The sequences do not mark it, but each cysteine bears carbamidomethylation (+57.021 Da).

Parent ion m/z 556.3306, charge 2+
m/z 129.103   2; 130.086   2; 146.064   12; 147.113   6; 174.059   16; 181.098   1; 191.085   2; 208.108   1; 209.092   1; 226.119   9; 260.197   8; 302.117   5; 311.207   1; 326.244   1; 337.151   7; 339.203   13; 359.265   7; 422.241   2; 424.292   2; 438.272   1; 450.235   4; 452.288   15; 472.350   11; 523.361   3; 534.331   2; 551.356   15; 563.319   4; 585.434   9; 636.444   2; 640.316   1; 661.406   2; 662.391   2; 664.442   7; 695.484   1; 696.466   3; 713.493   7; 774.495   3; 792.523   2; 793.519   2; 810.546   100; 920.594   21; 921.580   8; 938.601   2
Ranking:
- [Acetyl]-MQPQILVLK (prob. 0.99)
Chemical formula: C51H90N12O13S
Calculated mass: 1110.6471 Da
Precursor mass error: -0.4 ppm
Explained intensity: 80%
Backbone bonds with an ion: 8 of 8
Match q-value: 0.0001
Observed mass: 1110.647 Da
Order taken from the database: none
What each peak is:
129.103,y1-18
130.086,y1-17
146.064,a1
147.113,y1
174.059,b1
226.119,QP internal
260.197,y2
302.117,b2
326.244,ILV internal
339.203,PQI internal
359.265,y3
452.288,PQIL internal
472.350,y4
551.356,PQILV internal
585.434,y5
640.316,b5
664.442,PQILVL internal
696.466,y6-17
713.493,y6
793.519,y7-17
810.546,y7
921.580,y8-17
938.601,y8

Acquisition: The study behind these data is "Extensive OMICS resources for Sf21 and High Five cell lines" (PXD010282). The study covers Spodoptera frugiperda and Trichoplusia ni. Conditions of this sample: strain: High Five; material: cells; extract: tryptic peptides, high pH reversed-phase prefractionated; method: MaxQuant Andromeda peak list, HCD FTMS. Peptides were generated by digestion with trypsin. Where isotope peaks gave a fragment's charge, it was converted to its singly charged m/z.